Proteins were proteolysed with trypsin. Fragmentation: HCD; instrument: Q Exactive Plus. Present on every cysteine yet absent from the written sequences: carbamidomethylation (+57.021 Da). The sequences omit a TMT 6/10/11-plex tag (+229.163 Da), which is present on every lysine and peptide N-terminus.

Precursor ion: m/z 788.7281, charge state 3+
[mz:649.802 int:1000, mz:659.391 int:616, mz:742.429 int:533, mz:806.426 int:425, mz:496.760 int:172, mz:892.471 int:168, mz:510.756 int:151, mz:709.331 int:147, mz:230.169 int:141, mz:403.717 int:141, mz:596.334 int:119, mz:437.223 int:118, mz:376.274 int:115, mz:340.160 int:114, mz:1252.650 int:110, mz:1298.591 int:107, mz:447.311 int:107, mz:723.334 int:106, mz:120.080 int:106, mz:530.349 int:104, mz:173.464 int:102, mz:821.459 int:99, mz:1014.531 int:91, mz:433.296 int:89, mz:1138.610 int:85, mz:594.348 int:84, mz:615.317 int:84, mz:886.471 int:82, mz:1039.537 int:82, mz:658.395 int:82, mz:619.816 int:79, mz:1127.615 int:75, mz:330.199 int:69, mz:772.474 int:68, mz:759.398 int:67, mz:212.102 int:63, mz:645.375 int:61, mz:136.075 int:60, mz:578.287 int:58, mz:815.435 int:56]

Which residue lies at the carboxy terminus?
K (lysine).

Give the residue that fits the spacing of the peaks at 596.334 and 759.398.
The gap amounts to 163.064; the matching residue is tyrosine (Y) at residue mass 163.063.

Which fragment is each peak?
- y1, 376.274
- y2, 447.311
- y3, 594.348
- y5, 806.426
- y5(2+), 403.717
- b3, 596.334
- b4, 759.398
- b6(2+), 437.223
- b7(2+), 510.756
- b9, 1298.591
- b9(2+), 649.802
- b10(2+), 723.334
- y3-CH4SO, 530.349
- y4-CH4SO, 645.375
- y5-CH4SO, 742.429
- immonium F, 120.080
- immonium Y, 136.075
- whole tag, 230.169

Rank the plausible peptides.
QTHYGGFYDFIPDM[+15.9949]AK - 99%

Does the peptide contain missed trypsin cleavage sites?
No, none.